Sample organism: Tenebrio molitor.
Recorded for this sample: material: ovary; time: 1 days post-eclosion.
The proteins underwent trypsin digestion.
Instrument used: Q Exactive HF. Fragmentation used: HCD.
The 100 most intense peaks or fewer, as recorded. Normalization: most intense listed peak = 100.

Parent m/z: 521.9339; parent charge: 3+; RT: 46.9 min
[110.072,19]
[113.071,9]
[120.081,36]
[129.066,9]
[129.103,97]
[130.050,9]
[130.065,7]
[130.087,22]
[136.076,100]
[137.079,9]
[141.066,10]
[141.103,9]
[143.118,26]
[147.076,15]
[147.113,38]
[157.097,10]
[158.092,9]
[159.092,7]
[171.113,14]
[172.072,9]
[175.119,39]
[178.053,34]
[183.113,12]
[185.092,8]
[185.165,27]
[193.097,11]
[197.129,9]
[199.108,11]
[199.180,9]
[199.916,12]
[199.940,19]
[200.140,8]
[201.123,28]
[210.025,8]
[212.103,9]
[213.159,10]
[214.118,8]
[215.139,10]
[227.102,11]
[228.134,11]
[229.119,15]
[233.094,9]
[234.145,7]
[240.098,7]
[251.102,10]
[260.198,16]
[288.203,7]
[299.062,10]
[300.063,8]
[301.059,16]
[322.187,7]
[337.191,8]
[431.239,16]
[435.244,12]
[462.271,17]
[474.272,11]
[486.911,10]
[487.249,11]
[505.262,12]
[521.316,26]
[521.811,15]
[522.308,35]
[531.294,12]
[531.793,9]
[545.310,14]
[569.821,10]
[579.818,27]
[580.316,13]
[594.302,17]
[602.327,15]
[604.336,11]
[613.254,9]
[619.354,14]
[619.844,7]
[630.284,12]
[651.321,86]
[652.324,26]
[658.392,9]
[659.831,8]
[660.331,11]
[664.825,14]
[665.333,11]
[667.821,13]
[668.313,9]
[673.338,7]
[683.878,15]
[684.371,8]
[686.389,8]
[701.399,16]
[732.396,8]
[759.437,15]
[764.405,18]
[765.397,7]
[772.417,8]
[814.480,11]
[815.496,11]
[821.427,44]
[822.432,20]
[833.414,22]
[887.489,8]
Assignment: VNNSSQIGLGYQQR
Confidence: confident, 99%
Not ruled out: none
Mods: none
Molecular formula: C65H106N22O23
Theoretical neutral mass: 1562.7801 Da
Share of listed intensity explained: 26%
Protein: Voltage-dependent anion-selective channel (GEV33_012899, A0A8J6H801)
Taxon: Tenebrio molitor
Ions assigned: 175.119 (y1 +R); 431.239 (y3 +QQ); 594.302 (y4 +Y); 651.321 (y5 +G); 764.405 (y6 +L); 821.427 (y7 +G); 214.118 (b2 +VN); 630.284 (b6); 158.092 (y1-NH3); 613.254 (b6-NH3); 228.134 (internal GLG); 136.076 (imm. Y); 137.079 (imm. Y+i); 652.324 (y5+i); 822.432 (y7+i)